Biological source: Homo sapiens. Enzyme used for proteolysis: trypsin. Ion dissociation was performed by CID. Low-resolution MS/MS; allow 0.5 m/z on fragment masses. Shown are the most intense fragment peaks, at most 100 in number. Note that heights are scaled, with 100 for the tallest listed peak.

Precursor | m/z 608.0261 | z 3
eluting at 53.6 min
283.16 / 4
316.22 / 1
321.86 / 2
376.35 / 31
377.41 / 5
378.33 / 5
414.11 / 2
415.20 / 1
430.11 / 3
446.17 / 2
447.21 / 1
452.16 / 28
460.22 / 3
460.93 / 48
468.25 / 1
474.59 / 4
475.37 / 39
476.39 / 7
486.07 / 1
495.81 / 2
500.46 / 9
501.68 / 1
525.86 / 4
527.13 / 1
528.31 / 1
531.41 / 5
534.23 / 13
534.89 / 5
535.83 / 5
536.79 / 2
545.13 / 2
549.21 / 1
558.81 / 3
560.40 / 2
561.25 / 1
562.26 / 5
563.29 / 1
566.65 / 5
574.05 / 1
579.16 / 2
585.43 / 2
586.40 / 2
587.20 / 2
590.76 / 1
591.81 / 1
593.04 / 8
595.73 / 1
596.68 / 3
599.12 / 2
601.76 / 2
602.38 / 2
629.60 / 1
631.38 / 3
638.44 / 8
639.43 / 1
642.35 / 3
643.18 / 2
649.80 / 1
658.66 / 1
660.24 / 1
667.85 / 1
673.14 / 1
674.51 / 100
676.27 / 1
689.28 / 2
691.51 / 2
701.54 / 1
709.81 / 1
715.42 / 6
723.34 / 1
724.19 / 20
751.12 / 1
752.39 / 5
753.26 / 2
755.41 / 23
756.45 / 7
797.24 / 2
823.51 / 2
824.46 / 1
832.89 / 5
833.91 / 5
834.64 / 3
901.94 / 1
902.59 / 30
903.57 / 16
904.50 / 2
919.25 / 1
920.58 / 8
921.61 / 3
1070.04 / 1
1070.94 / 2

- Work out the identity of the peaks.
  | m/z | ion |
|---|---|
| 376.35 | y1 |
| 377.41 | y1+i |
| 460.93 | y6^2 |
| 475.37 | y2 |
| 476.39 | y2+i |
| 500.46 | b7^2 |
| 534.23 | y7^2 |
| 535.83 | b8^2 |
| 585.43 | b3 |
| 593.04 | b9^2 |
| 638.44 | y3 |
| 639.43 | y3+i |
| 642.35 | b4 |
| 643.18 | b4+i |
| 674.51 | b10^2 |
| 724.19 | b11^2 |
| 752.39 | y4 |
| 753.26 | y4+i |
| 755.41 | b5 |
| 756.45 | b5+i |
| 823.51 | y5 |
| 824.46 | y5+i |
| 902.59 | b6 |
| 903.57 | b6+i |
| 920.58 | y6 |
| 921.61 | y6+i |

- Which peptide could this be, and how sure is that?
  [TMT6plex]-NQIGIFPANYVK[TMT6plex]
P(correct): 0.99
Other candidates: none found

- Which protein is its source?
  SH3 domain-containing protein 19 (SH3D19, Q5HYK7), residues 539 to 550.